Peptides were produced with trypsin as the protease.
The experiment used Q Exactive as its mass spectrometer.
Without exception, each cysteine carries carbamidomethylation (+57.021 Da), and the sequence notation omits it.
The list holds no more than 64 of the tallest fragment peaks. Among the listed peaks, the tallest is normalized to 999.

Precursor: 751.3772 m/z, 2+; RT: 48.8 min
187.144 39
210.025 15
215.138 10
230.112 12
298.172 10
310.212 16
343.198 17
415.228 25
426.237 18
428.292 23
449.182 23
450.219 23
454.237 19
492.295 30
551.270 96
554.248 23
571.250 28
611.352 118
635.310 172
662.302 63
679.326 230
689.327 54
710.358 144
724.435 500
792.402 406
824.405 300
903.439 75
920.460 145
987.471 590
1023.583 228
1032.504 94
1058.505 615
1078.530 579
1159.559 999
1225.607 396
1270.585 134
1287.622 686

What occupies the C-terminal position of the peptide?
Arginine, R.

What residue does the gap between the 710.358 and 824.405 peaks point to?
That is a gap of 114.047, so it matches asparagine (N) (residue mass 114.043).

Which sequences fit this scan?
TIQTAYNSMFLGR (99%)

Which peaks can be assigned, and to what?
| m/z | ion |
|---|---|
| 1159.559 | y10 |
| 1287.622 | y11 |
| 1058.505 | y9 |
| 987.471 | y8 |
| 792.402 | b7 |
| 824.405 | y7 |
| 635.310 | y11-H2O 2+ |
| 710.358 | y6 |
| 1270.585 | y11-NH3 |
| 187.144 | a2 |
| 492.295 | y4 |
| 426.237 | b4-H2O |
| 343.198 | b3 |
| 230.112 | int QT |
| 215.138 | b2 |
Likely interfering peptide: KNTAPVLLGEFGTQLQTTSDK (3+, m/z 750.07): b4 415.228, y4 450.219, y5 551.270, b6 611.352, y6 679.326, b7 724.435, b10 1023.583, y10 1078.530, y11 1225.607